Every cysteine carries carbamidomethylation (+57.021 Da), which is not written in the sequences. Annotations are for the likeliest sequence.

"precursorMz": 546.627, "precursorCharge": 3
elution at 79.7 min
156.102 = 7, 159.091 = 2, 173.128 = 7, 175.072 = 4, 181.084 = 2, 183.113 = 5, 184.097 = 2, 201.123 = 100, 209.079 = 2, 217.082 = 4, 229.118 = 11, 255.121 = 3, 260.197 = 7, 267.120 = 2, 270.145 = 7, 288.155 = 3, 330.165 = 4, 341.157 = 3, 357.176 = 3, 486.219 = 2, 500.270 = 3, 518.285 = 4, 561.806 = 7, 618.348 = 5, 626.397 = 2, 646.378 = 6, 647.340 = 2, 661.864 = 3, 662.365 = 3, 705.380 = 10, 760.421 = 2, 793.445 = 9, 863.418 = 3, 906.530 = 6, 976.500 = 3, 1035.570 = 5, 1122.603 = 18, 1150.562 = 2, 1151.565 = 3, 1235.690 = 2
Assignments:
a2: 201.123
y9: 1122.603
b2: 229.118
y12 2+: 705.380
y6: 793.445
y2: 260.197
y9 2+: 561.806
y7: 906.530
y5: 646.378
y8: 1035.570
y10 2+: 618.348
y4: 518.285
internal-SS: 175.072
internal-SE: 217.082
internal-ISE: 330.165
y4-H2O: 500.270
a3: 288.155
y11 2+ isotope: 662.365
y11 2+: 661.864
y10: 1235.690
Possible peptides:
  DISSISELFKEEIK	near certain
Calculated mass: 1636.8560 Da
Share of listed intensity explained: 77%
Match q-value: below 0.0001
Measured neutral mass: 1636.859 Da
Order not fixed by the main ion series: D1-I2, I13-K14

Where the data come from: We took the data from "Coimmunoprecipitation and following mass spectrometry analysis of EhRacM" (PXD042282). Sampled organism(s): Entamoeba histolytica HM-1:IMSS. Recorded for this sample: strain: HM-1:IMSS; material: trophozoites; genotype: HA-EhRacM overexpression; treatment: DSP crosslinking; medium: BIS medium; extract: anti-HA co-immunoprecipitation eluate. The digestion used trypsin. Which instrument? Orbitrap Fusion Lumos.